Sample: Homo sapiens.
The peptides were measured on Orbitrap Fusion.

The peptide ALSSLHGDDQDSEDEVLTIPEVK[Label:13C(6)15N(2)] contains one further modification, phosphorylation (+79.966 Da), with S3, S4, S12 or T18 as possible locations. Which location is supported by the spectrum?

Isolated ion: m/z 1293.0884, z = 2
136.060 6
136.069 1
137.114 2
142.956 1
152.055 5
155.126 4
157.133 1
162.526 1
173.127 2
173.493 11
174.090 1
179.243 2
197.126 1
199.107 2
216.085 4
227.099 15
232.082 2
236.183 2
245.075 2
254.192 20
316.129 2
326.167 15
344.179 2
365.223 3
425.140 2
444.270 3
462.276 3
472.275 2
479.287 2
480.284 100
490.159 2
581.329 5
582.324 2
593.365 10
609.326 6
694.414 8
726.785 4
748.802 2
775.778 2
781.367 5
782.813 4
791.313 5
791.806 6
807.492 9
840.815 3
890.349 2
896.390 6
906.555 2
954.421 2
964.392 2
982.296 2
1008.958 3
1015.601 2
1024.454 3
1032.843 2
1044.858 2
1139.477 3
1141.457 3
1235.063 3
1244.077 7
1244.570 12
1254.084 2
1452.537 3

Supporting ion data: y6 at 694.414, y7 at 807.492 and y8 at 906.555. Fit: S12, not T18. Checked against b6 at 609.326, b8 at 781.367 and b9 at 896.390: S12 fits, no fit for S4. Take b6 at 609.326, b8 at 781.367 and b9 at 896.390: this evidence fits S12 and not S3. ALSSLHGDDQDS[Phospho]EDEVLTIPEVK[Label:13C(6)15N(2)], modified at S12.

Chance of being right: 0.99
Assignments: 137.114 = y1-H2O; 155.126 = y1; 157.133 = a2; 199.107 = int PE-CO; 227.099 = int PE; 236.183 = y2-H2O; 245.075 = int ED; 254.192 = y2; 326.167 = int PEV; 365.223 = y3-H2O; 425.140 = int HGDD; 444.270 = a5; 462.276 = y4-H2O; 472.275 = b5; 480.284 = y4; 581.329 = a6; 582.324 = a6 iso1; 593.365 = y5; 609.326 = b6; 694.414 = y6; 726.785 = b14-H3PO4++; 775.778 = b14++; 781.367 = b8; 791.313 = b15-H3PO4++; 791.806 = b15-H3PO4++ iso1; 807.492 = y7; 896.390 = b9; 906.555 = y8; 1024.454 = b10; 1139.477 = b11; 1244.077 = p-H3PO4++; 1244.570 = p-H3PO4++ iso1